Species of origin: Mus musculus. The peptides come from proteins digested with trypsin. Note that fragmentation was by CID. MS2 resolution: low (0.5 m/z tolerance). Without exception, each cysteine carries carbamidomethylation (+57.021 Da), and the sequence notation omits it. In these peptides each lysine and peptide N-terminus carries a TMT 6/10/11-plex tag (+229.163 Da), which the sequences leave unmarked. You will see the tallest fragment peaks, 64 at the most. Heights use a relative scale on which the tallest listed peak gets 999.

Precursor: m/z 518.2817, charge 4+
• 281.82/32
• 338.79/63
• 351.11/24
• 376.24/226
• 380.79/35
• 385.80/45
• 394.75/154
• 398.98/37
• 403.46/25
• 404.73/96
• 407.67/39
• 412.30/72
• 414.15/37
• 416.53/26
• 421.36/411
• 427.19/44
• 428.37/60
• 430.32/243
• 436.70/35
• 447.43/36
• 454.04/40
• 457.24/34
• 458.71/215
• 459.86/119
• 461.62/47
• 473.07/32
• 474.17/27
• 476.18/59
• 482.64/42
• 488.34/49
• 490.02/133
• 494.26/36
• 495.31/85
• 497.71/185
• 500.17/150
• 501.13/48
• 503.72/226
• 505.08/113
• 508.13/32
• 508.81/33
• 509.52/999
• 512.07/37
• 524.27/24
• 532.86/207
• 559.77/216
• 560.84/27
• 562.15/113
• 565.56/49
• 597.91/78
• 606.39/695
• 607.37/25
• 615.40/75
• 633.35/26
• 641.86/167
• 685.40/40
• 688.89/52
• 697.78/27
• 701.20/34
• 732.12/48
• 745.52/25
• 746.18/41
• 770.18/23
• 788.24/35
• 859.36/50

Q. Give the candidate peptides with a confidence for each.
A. LDENSAFLQFNWK
Certainty: firm, 99%
Other possibilities: none close

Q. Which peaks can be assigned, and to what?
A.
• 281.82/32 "?"
• 338.79/63 "?"
• 351.11/24 "?"
• 376.24/226 "y1"
• 380.79/35 "?"
• 385.80/45 "?"
• 394.75/154 "b5++"
• 398.98/37 "?"
• 403.46/25 "?"
• 404.73/96 "?"
• 407.67/39 "?"
• 412.30/72 "?"
• 414.15/37 "?"
• 416.53/26 "?"
• 421.36/411 "b6-H2O++"
• 427.19/44 "?"
• 428.37/60 "?"
• 430.32/243 "b6++ or a2"
• 436.70/35 "?"
• 447.43/36 "?"
• 454.04/40 "?"
• 457.24/34 "?"
• 458.71/215 "?"
• 459.86/119 "?"
• 461.62/47 "?"
• 473.07/32 "?"
• 474.17/27 "?"
• 476.18/59 "?"
• 482.64/42 "?"
• 488.34/49 "?"
• 490.02/133 "?"
• 494.26/36 "?"
• 495.31/85 "?"
• 497.71/185 "?"
• 500.17/150 "?"
• 501.13/48 "?"
• 503.72/226 "b7++"
• 505.08/113 "?"
• 508.13/32 "?"
• 508.81/33 "?"
• 509.52/999 "?"
• 512.07/37 "?"
• 524.27/24 "?"
• 532.86/207 "y6++"
• 559.77/216 "?"
• 560.84/27 "?"
• 562.15/113 "y2"
• 565.56/49 "?"
• 597.91/78 "?"
• 606.39/695 "y7++"
• 607.37/25 "?"
• 615.40/75 "?"
• 633.35/26 "?"
• 641.86/167 "y8++"
• 685.40/40 "?"
• 688.89/52 "?"
• 697.78/27 "?"
• 701.20/34 "b4"
• 732.12/48 "?"
• 745.52/25 "?"
• 746.18/41 "?"
• 770.18/23 "?"
• 788.24/35 "b5"
• 859.36/50 "b6"

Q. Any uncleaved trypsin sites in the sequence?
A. None were missed.

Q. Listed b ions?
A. b4, b5, b6 and b7.

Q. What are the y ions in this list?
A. y1, y2, y6, y7 and y8.

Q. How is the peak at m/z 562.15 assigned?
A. Ion: y2. m/z: 562.15. Corresponds to the last 2 residues (WK), charge 1+.